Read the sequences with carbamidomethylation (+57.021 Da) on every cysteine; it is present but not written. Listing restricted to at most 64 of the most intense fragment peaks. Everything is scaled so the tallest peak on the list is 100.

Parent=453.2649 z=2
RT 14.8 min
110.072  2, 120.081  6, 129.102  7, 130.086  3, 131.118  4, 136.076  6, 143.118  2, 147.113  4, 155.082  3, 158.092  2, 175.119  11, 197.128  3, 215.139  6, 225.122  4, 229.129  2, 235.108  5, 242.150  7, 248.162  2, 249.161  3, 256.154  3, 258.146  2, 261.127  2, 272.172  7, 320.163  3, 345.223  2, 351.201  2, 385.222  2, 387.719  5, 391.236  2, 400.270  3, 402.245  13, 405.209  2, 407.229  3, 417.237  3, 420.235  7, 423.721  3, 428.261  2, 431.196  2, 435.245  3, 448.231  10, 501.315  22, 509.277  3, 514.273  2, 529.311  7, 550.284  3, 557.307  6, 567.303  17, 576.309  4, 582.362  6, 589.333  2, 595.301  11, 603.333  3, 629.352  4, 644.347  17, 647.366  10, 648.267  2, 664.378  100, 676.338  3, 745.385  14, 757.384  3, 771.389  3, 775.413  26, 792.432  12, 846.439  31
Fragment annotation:
175.119 → y1
345.223 → y3
402.245 → y4
501.315 → y5
664.378 → y6
792.432 → y7
242.150 → b2
405.209 → b3
158.092 → y1-17
229.129 → y2-17
385.222 → y4-17
775.413 → y7-17
225.122 → b2-17
320.163 → internal YVG
136.076 → imm(Y)
Ranking:
1. LQYVGVAR (prob. 99%)
PTMs: none; Elemental formula: C41H68N12O11; Mass error: +2.4 ppm; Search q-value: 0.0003; Protein: Glutaredoxin domain-containing protein (PPAR00522_LOCUS6182, A0A7S0UUM8); Residues: 97-104; Precursor neutral mass: 904.515 Da

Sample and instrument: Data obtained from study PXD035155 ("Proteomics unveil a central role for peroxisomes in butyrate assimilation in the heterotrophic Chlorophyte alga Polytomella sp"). This one is from Polytomella sp. SAG 198.80. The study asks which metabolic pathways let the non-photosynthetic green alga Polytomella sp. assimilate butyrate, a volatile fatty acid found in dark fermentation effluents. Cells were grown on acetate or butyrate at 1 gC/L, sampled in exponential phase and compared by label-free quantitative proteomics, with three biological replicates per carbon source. The sample: strain: SAG 198.80; material: cells; medium: HBP medium with butyrate (1 gC/L); time: exponential growth phase. Enzymatic digestion was performed using trypsin. Recorded on Q Exactive HF.